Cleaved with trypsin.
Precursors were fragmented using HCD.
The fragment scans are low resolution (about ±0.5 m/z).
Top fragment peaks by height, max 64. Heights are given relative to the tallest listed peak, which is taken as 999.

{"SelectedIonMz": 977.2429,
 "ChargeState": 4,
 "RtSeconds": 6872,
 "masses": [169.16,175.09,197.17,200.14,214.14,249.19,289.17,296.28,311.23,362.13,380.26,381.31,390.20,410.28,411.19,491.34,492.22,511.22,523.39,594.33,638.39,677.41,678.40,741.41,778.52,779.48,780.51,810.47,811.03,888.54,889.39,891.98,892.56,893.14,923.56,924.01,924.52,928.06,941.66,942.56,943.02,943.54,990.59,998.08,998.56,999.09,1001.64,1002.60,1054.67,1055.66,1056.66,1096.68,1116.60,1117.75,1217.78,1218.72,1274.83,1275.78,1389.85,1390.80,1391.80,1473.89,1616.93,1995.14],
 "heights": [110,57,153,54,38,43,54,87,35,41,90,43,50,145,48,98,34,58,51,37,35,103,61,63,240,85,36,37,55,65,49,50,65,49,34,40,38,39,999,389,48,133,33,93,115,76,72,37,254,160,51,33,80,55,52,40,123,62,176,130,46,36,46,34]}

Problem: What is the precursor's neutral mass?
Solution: 3904.942 Da [(m/z − 1.00728) × 4].

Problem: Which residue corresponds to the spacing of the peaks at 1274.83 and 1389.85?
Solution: Delta = 115.02; match: aspartate (D) (residue mass 115.03).

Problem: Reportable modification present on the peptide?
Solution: Nope.

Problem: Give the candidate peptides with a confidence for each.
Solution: EIHMTEFLDKLDFYVLPVVNIDGYIYTWTTNR
How sure: near certain, 99%

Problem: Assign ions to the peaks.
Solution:
289.17: y2
491.34: y4
677.41: y5
778.52: y6
941.66: y7
1054.67: y8
1274.83: y10
1389.85: y11
1616.93: y13
380.26: b3
511.22: b4
741.41: b6
888.54: b7
1001.64: b8
1116.60: b9
810.47: b13²⁺
1995.14: b16
998.08: b16²⁺
923.56: y7-H2O
924.52: y7-NH3
594.33: b5-H2O
492.22: y4 M+1
779.48: y6 M+1
942.56: y7 M+1
1002.60: b8 M+1
1055.66: y8 M+1
1117.75: b9 M+1
1275.78: y10 M+1
1390.80: y11 M+1

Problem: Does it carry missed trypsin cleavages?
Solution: Cleavage was missed after K10, for a total of 1.

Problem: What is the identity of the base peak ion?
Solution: The identity of the m/z 941.66 peak is y7: the last 7 residues (YTWTTNR), charge 1+.